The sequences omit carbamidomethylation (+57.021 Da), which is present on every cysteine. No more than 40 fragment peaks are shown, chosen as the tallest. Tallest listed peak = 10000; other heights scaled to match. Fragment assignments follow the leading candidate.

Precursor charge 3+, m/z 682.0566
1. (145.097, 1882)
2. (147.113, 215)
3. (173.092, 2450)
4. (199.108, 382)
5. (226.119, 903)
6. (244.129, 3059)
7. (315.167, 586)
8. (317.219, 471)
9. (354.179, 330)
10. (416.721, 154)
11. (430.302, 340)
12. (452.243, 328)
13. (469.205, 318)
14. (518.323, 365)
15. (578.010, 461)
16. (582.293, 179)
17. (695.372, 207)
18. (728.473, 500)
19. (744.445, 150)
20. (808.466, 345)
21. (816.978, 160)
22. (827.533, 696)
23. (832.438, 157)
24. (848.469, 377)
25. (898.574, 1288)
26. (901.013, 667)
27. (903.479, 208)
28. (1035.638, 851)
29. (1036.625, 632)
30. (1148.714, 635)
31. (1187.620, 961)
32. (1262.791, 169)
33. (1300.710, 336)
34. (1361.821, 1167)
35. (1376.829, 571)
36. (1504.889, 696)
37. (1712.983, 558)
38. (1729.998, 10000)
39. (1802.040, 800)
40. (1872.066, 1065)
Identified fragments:
| m/z | ion |
|---|---|
| 147.113 | y1+ |
| 317.219 | y3+ |
| 430.302 | y4+ |
| 728.473 | y7+ |
| 827.533 | y8+ |
| 898.574 | y9+ |
| 1035.638 | y10+ |
| 518.323 | y10++ |
| 1148.714 | y11+ |
| 1376.829 | y13+ |
| 1504.889 | y14+ |
| 816.978 | y15++ |
| 1729.998 | y16+ |
| 901.013 | y17++ |
| 1872.066 | y18+ |
| 173.092 | b2+ |
| 244.129 | b3+ |
| 315.167 | b4+ |
| 808.466 | y15-NH3++ |
| 1712.983 | y16-NH3+ |
| 226.119 | b3-H2O+ |
| 145.097 | a2+ |
| 354.179 | internal PQQ |
| 469.205 | internal PQQD |
| 582.293 | internal PQQDL |
| 695.372 | internal PQQDLL |
Leading candidate: TAAAPQQDLLHAVANILGIK
Chance of being right: 0.99
Calculated mass: 2043.1477 Da
Bonds covered: 14 of 19
Source protein: Fatty acid synthase (LOC113498344, A0A7E5W0P0)
Protein positions: 2015-2034
Organism: Trichoplusia ni
Precursor neutral mass: 2043.148 Da

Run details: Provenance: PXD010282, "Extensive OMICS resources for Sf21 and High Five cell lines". Species in the dataset: Spodoptera frugiperda and Trichoplusia ni. Experimental condition: strain: High Five; material: cells; extract: tryptic peptides, high pH reversed-phase prefractionated; method: MaxQuant Andromeda peak list, HCD FTMS. Protein cleavage by trypsin. Peaks come from MaxQuant's processed lists, in which most multiply charged fragments are given as 1+.